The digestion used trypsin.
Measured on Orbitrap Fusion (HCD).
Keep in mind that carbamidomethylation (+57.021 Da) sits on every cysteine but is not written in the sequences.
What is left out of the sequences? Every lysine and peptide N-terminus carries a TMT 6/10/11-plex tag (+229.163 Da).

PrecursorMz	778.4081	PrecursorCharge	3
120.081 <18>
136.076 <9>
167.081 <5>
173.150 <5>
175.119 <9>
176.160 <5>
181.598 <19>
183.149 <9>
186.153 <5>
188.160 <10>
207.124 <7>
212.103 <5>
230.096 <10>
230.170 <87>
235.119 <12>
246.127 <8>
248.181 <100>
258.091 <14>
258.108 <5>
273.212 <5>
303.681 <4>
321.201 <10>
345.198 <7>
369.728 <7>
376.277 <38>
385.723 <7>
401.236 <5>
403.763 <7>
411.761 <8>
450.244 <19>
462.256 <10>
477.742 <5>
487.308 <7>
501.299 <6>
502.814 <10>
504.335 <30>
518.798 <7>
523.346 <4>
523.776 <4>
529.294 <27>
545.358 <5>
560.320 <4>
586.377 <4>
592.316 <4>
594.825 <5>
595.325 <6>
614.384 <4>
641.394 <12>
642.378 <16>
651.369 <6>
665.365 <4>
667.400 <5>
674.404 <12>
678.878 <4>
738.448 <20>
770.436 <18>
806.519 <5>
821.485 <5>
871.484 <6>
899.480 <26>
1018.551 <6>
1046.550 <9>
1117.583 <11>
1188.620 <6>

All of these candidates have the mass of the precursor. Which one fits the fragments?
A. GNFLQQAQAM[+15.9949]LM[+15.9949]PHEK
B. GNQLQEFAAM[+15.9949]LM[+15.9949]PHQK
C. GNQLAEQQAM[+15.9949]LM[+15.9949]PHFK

Answer: B

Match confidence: confident
Matched peaks: imm F (120.081), intact tag (230.170), y3(2+) (321.201), y4(2+) (369.728), y1 (376.277), b2 (401.236), y2-NH3 (487.308), a3 (501.299), y2 (504.335), b3 (529.294), a4 (614.384), y3 (641.394), b4 (642.378), y4 (738.448), b5 (770.436), y5-CH4SO (821.485), a6 (871.484), b6 (899.480), a7 (1018.551), b7 (1046.550), b8 (1117.583), b9 (1188.620)